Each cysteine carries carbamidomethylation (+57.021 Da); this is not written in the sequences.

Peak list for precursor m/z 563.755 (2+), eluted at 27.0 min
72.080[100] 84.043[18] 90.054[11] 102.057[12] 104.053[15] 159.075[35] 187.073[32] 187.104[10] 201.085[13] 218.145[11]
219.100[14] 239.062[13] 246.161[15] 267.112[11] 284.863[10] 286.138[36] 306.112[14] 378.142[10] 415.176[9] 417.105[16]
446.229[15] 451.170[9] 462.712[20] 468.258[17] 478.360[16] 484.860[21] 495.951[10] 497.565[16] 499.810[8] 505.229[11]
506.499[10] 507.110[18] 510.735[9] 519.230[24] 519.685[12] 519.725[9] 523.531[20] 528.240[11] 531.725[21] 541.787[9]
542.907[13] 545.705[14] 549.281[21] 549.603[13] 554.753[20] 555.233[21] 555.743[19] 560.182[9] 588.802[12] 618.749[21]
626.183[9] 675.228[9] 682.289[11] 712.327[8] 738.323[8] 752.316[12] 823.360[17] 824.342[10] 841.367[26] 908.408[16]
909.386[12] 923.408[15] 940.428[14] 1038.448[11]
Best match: ADVEEHLNEA
ID confidence: 99%
Next best: nothing close
Calculated monoisotopic mass: 1125.4938 Da | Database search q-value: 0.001 | Species: Haloferax mediterranei | Observed mass: 1125.495 Da | Order not shown by the fragments: E5-H6, L7-N8
Explained peaks: V immonium at 72.08, b3 at 286.14, a2 at 159.08, b2 at 187.07, y7 at 841.37, b9 2+ at 519.23, precursor-NH3 2+ at 555.23, precursor-H2O 2+ at 554.75, E-H2O immonium at 84.04, y7-H2O at 823.36, b8 at 908.41, y8-NH3 at 923.41, y4 at 446.23, y8 at 940.43, y2 at 219.10, y2-H2O at 201.09, y9-NH3 at 1038.45, y9 2+ at 528.24, y1 at 90.05, y7-NH3 at 824.34, b4 at 415.18, y9-NH3 2+ at 519.73, y6 at 712.33

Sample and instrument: Material from Haloferax mediterranei ATCC 33500 was analysed. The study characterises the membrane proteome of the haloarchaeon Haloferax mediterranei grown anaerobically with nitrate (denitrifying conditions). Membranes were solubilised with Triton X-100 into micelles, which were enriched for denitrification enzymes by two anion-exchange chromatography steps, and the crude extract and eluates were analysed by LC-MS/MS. Proteolysis was carried out with trypsin. The experiment used CID for fragmentation.